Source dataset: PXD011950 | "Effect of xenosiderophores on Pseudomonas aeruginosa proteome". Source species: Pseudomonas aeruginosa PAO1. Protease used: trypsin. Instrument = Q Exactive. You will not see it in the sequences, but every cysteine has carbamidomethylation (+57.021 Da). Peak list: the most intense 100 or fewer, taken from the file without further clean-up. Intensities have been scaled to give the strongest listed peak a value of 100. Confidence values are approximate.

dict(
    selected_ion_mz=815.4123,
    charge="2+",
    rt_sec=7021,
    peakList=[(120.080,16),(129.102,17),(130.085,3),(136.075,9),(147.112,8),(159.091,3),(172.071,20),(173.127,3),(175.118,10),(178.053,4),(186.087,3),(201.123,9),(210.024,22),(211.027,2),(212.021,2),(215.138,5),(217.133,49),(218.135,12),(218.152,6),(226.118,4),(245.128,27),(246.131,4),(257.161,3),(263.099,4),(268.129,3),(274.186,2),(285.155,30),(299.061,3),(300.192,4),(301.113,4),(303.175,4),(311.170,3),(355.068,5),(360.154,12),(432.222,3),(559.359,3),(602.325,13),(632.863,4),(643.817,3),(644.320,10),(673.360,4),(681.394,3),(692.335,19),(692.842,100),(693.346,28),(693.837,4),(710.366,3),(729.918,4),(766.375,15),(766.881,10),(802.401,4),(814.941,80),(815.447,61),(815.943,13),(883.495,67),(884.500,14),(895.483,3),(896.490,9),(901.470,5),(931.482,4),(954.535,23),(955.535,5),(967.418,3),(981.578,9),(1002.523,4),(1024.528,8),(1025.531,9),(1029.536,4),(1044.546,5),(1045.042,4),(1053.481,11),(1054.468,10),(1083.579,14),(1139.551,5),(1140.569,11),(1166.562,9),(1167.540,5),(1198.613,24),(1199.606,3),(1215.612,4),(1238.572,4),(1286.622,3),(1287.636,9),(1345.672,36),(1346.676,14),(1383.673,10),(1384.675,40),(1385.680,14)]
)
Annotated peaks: 883.495 [y8]; 1345.672 [y12]; 285.155 [b3]; 1198.613 [b12]; 954.535 [y9]; 172.071 [b2]; 120.080 [immonium F]; 1346.676 [y12 13C]; 884.500 [y8 13C]; 1083.579 [y10]; 602.325 [y5]; 175.118 [y1]; 955.535 [y9 13C]; 303.175 [y2]; 673.360 [y6]; 268.129 [b3-NH3]; 257.161 [a3]; 1199.606 [b12 13C]; 432.222 [b4]
Plausible peptides:
#1 NGIFDEAPLAGLEQR (99%)
Error: -3.5 ppm
From protein: Serine protease (PA1327, Q9I417)
Location: 90-104
Order taken from the database: N1-G2, P8-L9, G11-L12